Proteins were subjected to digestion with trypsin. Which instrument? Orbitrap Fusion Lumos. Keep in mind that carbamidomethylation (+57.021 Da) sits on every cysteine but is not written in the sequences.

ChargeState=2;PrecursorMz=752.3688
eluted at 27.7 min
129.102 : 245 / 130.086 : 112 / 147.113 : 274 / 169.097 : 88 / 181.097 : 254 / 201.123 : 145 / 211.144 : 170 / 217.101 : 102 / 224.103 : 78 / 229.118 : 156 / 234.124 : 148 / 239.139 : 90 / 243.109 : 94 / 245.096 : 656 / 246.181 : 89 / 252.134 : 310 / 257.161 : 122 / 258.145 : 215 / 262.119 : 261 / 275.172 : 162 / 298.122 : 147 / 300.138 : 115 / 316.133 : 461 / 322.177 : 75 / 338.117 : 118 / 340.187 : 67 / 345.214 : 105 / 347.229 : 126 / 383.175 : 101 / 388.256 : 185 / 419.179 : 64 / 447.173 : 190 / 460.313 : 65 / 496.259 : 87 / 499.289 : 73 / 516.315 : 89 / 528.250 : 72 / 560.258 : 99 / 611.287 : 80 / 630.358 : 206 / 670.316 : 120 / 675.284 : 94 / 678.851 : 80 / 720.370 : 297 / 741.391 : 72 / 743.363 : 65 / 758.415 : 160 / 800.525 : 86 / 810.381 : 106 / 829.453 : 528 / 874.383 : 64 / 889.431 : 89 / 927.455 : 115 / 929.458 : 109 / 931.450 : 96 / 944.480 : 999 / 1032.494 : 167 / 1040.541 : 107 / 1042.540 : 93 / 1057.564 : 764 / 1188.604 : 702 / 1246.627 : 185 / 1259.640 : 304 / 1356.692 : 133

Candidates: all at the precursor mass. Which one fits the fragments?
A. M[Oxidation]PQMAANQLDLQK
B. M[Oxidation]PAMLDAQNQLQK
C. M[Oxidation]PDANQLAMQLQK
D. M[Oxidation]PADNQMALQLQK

Best fit: B
Per candidate, the matched b and y ions number 7 for A, 19 for B, 8 for C and 10 for D.

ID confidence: 99%
Peaks accounted for:
944.480 y8
1057.564 y9
1188.604 y10
245.096 b2
829.453 y7
316.133 b3
252.134 b3-CH4SO
1259.640 y11
720.370 parent-CH4SO++
147.113 y1
181.097 b2-CH4SO
129.102 y1-H2O
258.145 y2-NH3
630.358 y5
447.173 b4
388.256 y3
275.172 y2
758.415 y6
229.118 internal LD
298.122 b3-H2O
201.123 internal LD-CO
1356.692 y12
257.161 y2-H2O
300.138 internal PAM
927.455 y8-NH3
130.086 y1-NH3
1040.541 y9-NH3
810.381 b8-CH4SO
217.101 a2
383.175 b4-CH4SO
560.258 b5
675.284 b6
243.109 internal QN
516.315 y4
169.097 internal PA
496.259 b5-CH4SO
611.287 b6-CH4SO
678.851 y12++
499.289 y4-NH3
528.250 internal PAMLD
741.391 y6-NH3
743.363 parent-H2O++
874.383 b8
419.179 a4